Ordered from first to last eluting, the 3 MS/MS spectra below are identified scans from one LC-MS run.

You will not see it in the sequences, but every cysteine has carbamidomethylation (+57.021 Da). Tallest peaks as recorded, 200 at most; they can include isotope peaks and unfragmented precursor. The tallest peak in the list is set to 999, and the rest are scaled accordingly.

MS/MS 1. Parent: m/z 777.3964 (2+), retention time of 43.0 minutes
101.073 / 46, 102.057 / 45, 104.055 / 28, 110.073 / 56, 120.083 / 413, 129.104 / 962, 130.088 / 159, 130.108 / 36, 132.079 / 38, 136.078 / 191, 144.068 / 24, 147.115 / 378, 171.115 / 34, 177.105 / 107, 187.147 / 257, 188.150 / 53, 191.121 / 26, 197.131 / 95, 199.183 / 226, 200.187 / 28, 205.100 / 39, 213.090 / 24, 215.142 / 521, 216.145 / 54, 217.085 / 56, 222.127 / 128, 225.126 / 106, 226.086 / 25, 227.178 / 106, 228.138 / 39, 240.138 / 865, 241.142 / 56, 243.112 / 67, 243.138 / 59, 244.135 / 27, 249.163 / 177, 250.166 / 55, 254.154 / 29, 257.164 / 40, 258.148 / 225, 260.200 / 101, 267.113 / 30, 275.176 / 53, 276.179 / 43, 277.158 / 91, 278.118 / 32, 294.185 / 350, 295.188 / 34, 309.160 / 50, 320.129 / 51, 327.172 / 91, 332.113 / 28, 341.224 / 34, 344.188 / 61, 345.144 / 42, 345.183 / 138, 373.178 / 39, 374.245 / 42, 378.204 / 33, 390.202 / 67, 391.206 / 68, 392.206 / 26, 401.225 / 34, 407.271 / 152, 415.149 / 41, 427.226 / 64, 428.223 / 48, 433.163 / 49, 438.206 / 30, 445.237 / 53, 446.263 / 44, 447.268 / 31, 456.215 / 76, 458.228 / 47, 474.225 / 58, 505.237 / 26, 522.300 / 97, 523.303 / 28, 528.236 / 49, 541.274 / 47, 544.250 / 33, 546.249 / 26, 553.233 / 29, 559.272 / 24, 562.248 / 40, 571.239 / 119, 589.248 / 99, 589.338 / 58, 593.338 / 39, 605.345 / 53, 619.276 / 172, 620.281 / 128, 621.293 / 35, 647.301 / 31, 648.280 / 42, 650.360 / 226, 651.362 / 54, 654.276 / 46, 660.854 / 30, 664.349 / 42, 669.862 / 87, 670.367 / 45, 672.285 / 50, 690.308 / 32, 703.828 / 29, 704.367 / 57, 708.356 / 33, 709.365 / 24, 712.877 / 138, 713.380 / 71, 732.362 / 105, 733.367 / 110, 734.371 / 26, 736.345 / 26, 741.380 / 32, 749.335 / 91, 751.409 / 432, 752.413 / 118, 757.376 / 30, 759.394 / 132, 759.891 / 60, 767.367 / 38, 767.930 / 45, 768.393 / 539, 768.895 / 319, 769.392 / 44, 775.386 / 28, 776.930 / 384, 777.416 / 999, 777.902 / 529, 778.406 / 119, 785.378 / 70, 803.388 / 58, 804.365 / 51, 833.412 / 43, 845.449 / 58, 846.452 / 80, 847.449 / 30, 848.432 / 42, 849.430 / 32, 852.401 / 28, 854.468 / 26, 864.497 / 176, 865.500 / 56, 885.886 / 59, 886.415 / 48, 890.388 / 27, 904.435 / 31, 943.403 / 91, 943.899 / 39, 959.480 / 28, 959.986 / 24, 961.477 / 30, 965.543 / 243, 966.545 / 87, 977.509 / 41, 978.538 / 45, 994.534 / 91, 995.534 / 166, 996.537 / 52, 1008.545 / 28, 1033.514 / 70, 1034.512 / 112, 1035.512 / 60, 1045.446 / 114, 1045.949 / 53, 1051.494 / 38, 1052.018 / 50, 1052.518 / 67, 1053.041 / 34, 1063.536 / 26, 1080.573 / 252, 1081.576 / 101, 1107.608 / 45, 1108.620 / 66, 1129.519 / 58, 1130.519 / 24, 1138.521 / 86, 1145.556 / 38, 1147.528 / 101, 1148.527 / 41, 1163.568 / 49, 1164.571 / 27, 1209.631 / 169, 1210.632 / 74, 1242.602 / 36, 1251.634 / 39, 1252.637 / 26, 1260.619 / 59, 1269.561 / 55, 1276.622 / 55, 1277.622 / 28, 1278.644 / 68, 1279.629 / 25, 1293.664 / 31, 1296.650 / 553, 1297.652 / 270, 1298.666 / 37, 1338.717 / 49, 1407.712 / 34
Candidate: EKSEDTITGADIFK (99%)
Error: +10.4 ppm
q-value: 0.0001
Annotation: a(1) (102.057), imm. F (120.083), y(1)-H2O (129.104), y(1)-NH3 (130.088), y(1)-H2O+i (130.108), y(1) (147.115), int. TI-CO (187.147), int. TI-CO+i (188.150), int. TI-H2O (197.131), int. TI (215.142), int. TI+i (216.145), int. SE (217.085), b(2)-H2O (240.138), b(2)-H2O+i (241.142), b(2) (258.148), y(2)-NH3 (277.158), y(2) (294.185), y(2)+i (295.188), b(3)-H2O (327.172), int. SED (332.113), int. TGAD (345.144), b(3) (345.183), y(3) (407.271), int. SEDT (433.163), b(4)-H2O (456.215), b(4) (474.225), y(4) (522.300), y(4)+i (523.303), b(5)-H2O (571.239), y(5) (593.338), y(6) (650.360), y(6)+i (651.362), b(6) (690.308), y(13)-NH3^2 (704.367), y(13)^2 (712.877), y(13)^2+i (713.380), y(7) (751.409), y(7)+i (752.413), precursor-H2O^2 (768.393), precursor-H2O^2+i (768.895), precursor-H2O^2+2i (769.392), b(7)-H2O (785.378), b(7) (803.388), y(8) (864.497), y(8)+i (865.500), b(8) (904.435), y(9) (965.543), y(9)+i (966.545), y(10)-NH3 (1063.536), y(10) (1080.573), y(10)+i (1081.576), b(11)-H2O (1129.519), b(11)-H2O+i (1130.519), b(11) (1147.528), b(11)+i (1148.527), b(12)-H2O (1242.602), b(12) (1260.619), y(12)-H2O (1278.644), y(12)-NH3 (1279.629), y(12) (1296.650), y(12)+i (1297.652), y(12)+2i (1298.666)

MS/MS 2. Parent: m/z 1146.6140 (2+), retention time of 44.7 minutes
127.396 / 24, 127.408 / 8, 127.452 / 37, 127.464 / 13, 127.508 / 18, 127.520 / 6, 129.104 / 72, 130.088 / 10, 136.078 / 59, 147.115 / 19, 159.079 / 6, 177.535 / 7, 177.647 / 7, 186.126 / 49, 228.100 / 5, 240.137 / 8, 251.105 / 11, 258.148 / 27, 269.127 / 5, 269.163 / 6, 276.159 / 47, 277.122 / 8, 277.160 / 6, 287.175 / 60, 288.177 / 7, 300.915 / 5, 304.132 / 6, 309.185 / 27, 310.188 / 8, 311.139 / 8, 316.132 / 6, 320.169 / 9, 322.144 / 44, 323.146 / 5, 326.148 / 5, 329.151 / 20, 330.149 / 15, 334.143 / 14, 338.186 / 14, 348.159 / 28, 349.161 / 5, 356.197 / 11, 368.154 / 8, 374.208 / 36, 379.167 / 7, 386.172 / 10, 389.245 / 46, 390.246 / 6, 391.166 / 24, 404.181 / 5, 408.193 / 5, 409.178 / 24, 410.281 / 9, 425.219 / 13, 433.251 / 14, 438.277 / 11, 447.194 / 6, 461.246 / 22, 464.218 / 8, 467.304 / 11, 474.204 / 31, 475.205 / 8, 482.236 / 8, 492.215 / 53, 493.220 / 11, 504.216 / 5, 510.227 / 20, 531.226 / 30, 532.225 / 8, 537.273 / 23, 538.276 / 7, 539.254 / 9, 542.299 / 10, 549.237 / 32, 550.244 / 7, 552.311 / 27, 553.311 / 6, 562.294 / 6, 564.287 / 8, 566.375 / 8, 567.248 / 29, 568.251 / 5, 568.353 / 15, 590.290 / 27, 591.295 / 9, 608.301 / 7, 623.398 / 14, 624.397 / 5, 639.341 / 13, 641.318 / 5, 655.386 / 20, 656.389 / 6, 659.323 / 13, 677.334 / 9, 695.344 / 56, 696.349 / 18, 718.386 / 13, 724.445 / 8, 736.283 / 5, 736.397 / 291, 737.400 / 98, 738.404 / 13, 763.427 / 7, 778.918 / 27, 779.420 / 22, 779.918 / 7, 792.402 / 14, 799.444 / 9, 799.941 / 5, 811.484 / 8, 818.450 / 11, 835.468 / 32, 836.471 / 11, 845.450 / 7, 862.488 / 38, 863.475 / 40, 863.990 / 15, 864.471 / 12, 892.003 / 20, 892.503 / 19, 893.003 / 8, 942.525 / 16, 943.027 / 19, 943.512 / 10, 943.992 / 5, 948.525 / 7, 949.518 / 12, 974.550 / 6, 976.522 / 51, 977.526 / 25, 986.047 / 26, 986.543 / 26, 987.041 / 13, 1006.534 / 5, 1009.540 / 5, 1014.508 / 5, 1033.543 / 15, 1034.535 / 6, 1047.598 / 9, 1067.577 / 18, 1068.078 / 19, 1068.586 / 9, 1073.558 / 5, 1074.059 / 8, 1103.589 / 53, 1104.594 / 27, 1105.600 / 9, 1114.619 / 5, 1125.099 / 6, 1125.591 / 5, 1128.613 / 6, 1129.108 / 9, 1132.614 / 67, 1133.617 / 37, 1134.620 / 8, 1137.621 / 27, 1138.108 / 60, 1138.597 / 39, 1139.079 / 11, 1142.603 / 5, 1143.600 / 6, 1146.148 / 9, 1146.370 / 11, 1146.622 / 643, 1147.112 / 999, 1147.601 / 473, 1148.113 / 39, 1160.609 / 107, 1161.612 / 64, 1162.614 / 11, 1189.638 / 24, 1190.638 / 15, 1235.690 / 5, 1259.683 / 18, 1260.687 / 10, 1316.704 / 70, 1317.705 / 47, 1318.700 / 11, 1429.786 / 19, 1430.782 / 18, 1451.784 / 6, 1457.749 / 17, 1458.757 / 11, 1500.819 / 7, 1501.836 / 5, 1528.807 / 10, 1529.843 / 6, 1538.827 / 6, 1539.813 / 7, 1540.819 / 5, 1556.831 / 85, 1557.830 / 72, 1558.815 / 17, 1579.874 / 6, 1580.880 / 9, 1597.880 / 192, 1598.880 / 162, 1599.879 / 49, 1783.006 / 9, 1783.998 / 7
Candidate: SAYSTGKPALGVGPGNVPSYIEK (99%)
Error: +14.7 ppm
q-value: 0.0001
Annotation: y(1)-H2O (129.104), y(1)-NH3 (130.088), imm. Y (136.078), y(1) (147.115), b(2) (159.079), int. GK (186.126), int. YS (251.105), y(2)-H2O (258.148), int. PGN (269.127), int. TGK-H2O (269.163), y(2) (276.159), int. YI (277.160), int. TGK (287.175), int. TGK+i (288.177), b(3)-H2O (304.132), b(3) (322.144), b(3)+i (323.146), int. GPGN (326.148), int. PSY-H2O (330.149), int. PSY (348.159), int. PSY+i (349.161), int. STGK (374.208), y(3) (389.245), y(3)+i (390.246), b(4)-H2O (391.166), b(4) (409.178), int. KPAL (410.281), int. PALGV (438.277), int. PSYI (461.246), b(5)-H2O (492.215), b(5)-H2O+i (493.220), b(5) (510.227), a(6) (539.254), b(6)-H2O (549.237), b(6)-H2O+i (550.244), y(4) (552.311), y(4)+i (553.311), b(6) (567.248), b(6)+i (568.251), int. PSYIE (590.290), int. PSYIE+i (591.295), y(5) (639.341), b(7)-H2O (677.334), b(7) (695.344), b(7)+i (696.349), y(6)-H2O (718.386), y(6) (736.397), y(6)+i (737.400), y(6)+2i (738.404), b(17)^2 (778.918), b(17)^2+i (779.420), b(17)^2+2i (779.918), b(8) (792.402), y(16)^2 (799.444), y(16)^2+i (799.941), y(7) (835.468), y(7)+i (836.471), y(18)^2 (892.003), y(18)^2+i (892.503), y(18)^2+2i (893.003), y(19)^2 (942.525), y(19)^2+i (943.027), a(10) (948.525), y(8) (949.518), b(10) (976.522), b(10)+i (977.526), y(20)^2 (986.047), y(20)^2+i (986.543), y(20)^2+2i (987.041), y(9) (1006.534), b(11) (1033.543), y(21)^2 (1067.577), y(21)^2+i (1068.078), y(21)^2+2i (1068.586), b(22)^2 (1073.558), b(22)^2+i (1074.059), y(10) (1103.589), y(10)+i (1104.594), y(10)+2i (1105.600), b(12) (1132.614), b(12)+i (1133.617), b(12)+2i (1134.620), precursor-NH3^2 (1138.108), y(11)-H2O (1142.603), y(11)-H2O+i (1143.600), y(11) (1160.609), y(11)+i (1161.612), y(11)+2i (1162.614), b(13) (1189.638), b(13)+i (1190.638), y(12) (1259.683), y(12)+i (1260.687), y(13) (1316.704), y(13)+i (1317.705), y(13)+2i (1318.700), y(14) (1429.786), y(14)+i (1430.782), b(16) (1457.749), b(16)+i (1458.757), y(15) (1500.819), b(17)-H2O (1538.827), b(17)-NH3 (1539.813), b(17)-NH3+i (1540.819), b(17) (1556.831), b(17)+i (1557.830), y(16)-H2O (1579.874), y(16)-H2O+i (1580.880), y(16) (1597.880), y(16)+i (1598.880), y(16)+2i (1599.879), y(18) (1783.006), y(18)+i (1783.998)

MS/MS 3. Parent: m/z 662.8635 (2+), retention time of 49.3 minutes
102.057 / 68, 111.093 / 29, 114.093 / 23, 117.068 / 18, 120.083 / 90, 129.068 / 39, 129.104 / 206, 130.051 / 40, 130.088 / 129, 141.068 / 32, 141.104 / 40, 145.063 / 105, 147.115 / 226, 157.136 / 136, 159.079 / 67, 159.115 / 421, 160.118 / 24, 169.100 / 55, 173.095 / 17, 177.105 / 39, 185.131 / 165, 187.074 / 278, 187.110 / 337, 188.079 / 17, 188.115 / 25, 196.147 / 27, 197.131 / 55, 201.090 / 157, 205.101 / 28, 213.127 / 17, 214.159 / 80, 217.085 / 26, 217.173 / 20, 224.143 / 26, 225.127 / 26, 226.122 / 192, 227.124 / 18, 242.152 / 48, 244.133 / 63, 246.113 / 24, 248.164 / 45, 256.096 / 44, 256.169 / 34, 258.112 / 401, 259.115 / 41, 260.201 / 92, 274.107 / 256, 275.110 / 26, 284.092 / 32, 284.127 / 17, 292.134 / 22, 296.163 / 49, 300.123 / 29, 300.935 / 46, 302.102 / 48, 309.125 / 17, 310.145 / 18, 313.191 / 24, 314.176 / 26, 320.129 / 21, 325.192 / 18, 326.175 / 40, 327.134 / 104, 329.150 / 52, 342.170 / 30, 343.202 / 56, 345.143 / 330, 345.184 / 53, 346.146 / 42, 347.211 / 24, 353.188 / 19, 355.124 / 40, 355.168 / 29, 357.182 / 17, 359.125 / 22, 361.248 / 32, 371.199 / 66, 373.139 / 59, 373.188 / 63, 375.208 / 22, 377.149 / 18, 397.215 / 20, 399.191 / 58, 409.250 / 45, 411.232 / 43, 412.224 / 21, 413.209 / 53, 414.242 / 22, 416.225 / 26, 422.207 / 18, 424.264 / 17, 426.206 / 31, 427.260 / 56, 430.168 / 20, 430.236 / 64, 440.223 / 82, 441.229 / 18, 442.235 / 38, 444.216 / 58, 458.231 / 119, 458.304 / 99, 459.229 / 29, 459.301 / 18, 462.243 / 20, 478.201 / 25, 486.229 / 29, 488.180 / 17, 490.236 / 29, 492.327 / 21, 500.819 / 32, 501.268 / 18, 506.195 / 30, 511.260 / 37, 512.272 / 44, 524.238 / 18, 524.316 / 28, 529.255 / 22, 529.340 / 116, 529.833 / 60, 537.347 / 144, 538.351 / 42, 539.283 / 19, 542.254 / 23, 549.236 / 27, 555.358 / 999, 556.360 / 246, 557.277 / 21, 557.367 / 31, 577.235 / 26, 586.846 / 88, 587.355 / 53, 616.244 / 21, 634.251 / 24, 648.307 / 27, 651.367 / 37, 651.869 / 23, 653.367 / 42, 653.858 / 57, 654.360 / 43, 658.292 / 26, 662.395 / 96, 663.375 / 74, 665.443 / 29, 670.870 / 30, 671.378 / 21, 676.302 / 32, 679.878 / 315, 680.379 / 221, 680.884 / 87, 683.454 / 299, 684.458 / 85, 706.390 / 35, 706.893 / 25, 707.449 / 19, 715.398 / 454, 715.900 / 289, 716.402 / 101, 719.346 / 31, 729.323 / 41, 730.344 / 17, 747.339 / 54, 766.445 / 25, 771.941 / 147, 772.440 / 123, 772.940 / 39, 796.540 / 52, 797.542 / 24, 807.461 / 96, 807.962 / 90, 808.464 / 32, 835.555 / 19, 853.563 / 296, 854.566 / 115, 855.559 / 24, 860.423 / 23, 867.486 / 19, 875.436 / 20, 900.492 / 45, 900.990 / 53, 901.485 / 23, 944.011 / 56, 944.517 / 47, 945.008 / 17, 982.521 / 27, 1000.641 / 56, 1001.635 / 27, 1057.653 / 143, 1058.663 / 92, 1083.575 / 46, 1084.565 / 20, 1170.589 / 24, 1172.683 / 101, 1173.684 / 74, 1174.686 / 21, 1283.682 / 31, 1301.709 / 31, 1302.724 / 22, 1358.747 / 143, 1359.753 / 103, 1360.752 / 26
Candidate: QLTDTIELYTK (90%)
Error: +15.3 ppm
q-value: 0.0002
Annotation: imm. E (102.057), y(1)-H2O (129.104), y(1)-NH3 (130.088), y(1) (147.115), a(2) (214.159), b(2)-H2O (224.143), b(2)-NH3 (225.127), b(2) (242.152), y(2) (248.164), b(3)-H2O (325.192), b(3)-NH3 (326.175), b(3) (343.202), y(3) (411.232), a(4) (430.236), b(4)-H2O (440.223), b(4)-H2O+i (441.229), b(4) (458.231), b(4)+i (459.229), y(4) (524.316), b(5)-NH3 (542.254), precursor-H2O^2 (653.858), precursor-H2O^2+i (654.360), y(6) (766.445), y(7) (867.486), y(8) (982.521), y(9) (1083.575)
Another precursor seems to contribute: VSGEALAGEDGFGIKPPTIK, charge 3, m/z 662.70; its peaks: b(2) (187.110), b(3) (244.133), y(2) (260.201), y(3) (361.248), b(5) (444.216), y(4) (458.304), y(5) (555.358), y(6) (683.454), y(7) (796.540), y(8) (853.563), y(10) (1057.653), y(11) (1172.683), y(13) (1358.747)

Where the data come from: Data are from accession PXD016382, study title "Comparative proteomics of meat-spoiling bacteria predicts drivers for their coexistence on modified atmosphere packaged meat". Sample conditions: material: bacterial cells; medium: meat simulation medium; time: exponential growth phase. The sample was digested using trypsin. These are HCD spectra acquired on Q Exactive HF-X.